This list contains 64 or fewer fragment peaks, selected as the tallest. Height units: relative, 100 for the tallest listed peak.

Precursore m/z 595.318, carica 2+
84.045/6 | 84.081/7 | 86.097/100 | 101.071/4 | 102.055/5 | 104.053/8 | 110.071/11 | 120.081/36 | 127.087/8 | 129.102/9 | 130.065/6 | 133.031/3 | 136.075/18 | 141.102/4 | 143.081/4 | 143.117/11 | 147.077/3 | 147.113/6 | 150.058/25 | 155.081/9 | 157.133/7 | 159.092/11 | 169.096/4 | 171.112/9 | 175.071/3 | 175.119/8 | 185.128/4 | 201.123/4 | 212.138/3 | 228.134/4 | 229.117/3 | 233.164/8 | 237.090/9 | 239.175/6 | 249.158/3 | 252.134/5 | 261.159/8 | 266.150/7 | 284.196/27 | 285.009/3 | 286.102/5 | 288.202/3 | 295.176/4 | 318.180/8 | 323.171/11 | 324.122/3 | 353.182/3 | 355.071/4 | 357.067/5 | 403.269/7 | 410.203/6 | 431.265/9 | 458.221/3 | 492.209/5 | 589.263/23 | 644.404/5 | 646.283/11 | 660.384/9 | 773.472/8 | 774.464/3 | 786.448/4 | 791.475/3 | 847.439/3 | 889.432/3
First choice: GIIFLGPPASSM
Match confidence: confident, 99%
Lower-ranked matches: none
Formula: C55H88N12O15S
Calculated mass: 1188.6213 Da
Intensity explained: 64%
Stretches of unproven order: G1-I2, P8-A9
Ion assignments:
86.10 L/I immonium
120.08 F immonium
284.20 b3
150.06 y1
589.26 y6
323.17 internal-GPPA
143.12 a2
646.28 y7
171.11 b2
237.09 y2
431.27 b4
155.08 internal-GP
261.16 internal-IF
233.16 internal-IF-CO
318.18 internal-FLG
104.05 M immonium
127.09 internal-GP-CO
266.15 internal-PPA
403.27 a4
492.21 y5
252.13 internal-GPP
169.10 internal-PA
141.10 internal-PA-CO
175.07 internal-SS
147.08 internal-SS-CO
324.12 y3
353.18 internal-PPAS

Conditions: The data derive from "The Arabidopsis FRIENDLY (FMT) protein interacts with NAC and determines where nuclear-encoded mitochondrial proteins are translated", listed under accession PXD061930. Source species: Arabidopsis thaliana. Enzyme used for proteolysis: trypsin. The mass spectrometer was Q Exactive Plus.